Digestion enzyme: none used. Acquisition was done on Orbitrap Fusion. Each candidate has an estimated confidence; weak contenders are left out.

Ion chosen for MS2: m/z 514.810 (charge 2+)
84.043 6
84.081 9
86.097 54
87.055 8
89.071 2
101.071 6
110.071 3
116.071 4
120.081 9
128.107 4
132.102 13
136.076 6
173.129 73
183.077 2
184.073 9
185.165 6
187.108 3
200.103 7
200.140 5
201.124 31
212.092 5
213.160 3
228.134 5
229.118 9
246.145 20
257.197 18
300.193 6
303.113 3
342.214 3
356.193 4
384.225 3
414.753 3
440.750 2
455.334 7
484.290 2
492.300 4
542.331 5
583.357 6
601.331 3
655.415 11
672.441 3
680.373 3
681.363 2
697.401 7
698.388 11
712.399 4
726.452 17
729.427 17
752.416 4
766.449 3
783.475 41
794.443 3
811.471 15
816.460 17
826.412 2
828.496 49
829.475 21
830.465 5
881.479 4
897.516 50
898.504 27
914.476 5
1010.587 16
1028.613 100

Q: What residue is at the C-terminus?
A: L/I, that is, leucine or isoleucine.

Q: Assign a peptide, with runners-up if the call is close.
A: SIVKNLQNL - 99%

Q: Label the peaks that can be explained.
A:
132.10: y1
246.15: y2
601.33: y5
729.43: y6
828.50: y7
414.75: y7 2+
201.12: b2
300.19: b3
542.33: b5
655.42: b6
783.48: b7
897.52: b8
228.13: y2-H2O
229.12: y2-NH3
356.19: y3-H2O
712.40: y6-NH3
811.47: y7-NH3
766.45: b7-NH3
440.75: b8-NH3 2+
173.13: a2
1028.61: p
185.17: internal IV-CO
213.16: internal IV
342.21: internal VKN
484.29: internal KNLQ
84.08: imm(K-NH3)
86.10: imm(L/I)
87.06: imm(N)
101.07: imm(Q)